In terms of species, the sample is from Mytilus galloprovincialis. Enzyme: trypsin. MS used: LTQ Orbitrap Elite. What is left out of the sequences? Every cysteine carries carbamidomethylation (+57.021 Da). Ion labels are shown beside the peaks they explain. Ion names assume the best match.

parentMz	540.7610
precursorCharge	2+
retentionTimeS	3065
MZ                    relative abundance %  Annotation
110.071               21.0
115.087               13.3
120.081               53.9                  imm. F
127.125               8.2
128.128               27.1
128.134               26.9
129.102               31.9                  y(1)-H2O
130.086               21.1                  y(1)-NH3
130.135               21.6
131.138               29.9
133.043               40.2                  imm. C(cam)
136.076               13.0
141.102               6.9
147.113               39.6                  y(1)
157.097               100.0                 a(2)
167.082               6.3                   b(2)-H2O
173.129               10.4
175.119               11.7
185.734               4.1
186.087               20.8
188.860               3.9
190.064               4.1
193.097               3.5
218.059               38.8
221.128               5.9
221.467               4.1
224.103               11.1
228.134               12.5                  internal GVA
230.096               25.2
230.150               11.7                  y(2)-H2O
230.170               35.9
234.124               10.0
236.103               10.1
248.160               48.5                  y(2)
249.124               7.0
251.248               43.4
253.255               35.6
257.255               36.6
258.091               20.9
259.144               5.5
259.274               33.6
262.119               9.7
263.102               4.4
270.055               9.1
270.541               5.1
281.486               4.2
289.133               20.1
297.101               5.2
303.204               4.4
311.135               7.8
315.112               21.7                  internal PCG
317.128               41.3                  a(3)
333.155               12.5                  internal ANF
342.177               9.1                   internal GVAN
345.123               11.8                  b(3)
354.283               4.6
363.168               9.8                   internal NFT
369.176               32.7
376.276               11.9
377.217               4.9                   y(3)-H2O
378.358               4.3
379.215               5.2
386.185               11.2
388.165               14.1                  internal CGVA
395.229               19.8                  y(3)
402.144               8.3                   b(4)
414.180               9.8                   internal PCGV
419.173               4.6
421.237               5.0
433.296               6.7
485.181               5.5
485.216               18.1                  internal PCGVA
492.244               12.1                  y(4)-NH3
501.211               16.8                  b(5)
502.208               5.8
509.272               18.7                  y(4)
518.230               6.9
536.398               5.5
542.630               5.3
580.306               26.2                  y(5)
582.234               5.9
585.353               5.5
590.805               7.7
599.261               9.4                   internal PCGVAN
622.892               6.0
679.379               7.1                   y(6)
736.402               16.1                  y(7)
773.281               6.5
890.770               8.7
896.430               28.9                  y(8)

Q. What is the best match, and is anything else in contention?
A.
#1 SPCGVANFTK (very strong)

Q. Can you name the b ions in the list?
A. b3, b4 and b5.